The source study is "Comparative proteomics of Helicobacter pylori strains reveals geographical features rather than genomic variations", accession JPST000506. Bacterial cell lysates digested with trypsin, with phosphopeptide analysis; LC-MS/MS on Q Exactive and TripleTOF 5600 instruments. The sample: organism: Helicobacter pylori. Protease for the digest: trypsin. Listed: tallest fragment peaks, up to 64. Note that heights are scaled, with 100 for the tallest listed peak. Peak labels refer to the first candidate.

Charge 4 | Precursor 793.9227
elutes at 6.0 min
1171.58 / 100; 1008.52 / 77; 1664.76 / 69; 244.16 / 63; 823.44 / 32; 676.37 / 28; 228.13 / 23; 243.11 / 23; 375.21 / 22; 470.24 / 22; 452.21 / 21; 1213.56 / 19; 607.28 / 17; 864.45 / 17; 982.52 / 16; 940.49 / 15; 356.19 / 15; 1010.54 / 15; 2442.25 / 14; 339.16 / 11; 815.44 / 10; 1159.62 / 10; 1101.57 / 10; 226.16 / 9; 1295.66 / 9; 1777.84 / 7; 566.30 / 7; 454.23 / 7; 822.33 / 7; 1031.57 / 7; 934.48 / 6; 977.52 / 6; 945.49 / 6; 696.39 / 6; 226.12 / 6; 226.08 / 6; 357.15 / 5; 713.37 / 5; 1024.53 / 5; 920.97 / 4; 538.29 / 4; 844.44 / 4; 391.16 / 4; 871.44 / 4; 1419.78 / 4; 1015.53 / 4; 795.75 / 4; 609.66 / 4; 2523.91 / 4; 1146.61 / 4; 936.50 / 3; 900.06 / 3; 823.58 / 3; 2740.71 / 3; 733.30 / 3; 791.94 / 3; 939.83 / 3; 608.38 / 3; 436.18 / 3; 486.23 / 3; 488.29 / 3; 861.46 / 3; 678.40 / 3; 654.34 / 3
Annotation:
- 244.16: y2 +PK
- 375.21: y3 +M
- 488.29: y4 +L
- 676.37: y6 +ST
- 823.44: y7 +F
- 1008.52: y9 +GQ
- 1171.58: y10 +Y
- 1101.57: y19^2
- 939.83: y24^3
- 982.52: y25^3 +Q
- 228.13: b2 +IN
- 356.19: b3 +Q
- 470.24: b4 +N
- 226.16: y2-H2O
- 339.16: b3-NH3
- 566.30: b5-NH3
- 713.37: b6-NH3
- 1010.54: b9-H2O
- 936.50: b16-NH3^2
- 243.11: internal NQ
- 357.15: internal NQN
Ranked matches: {"INQNLFLQGLRDKYNALYGQFSTLMPK": "90%"}
Molecular formula: C145H226N38O40S
Theoretical neutral mass: 3171.6539 Da
Error: +2.4 ppm
Explained intensity: 59%
Bond coverage: 11 of 26
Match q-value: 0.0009
Observed mass: 3171.662 Da
Residues the ladder does not order: I1-N2, L5-Q8, G9-L17, G19-Q20, S22-T23, P26-K27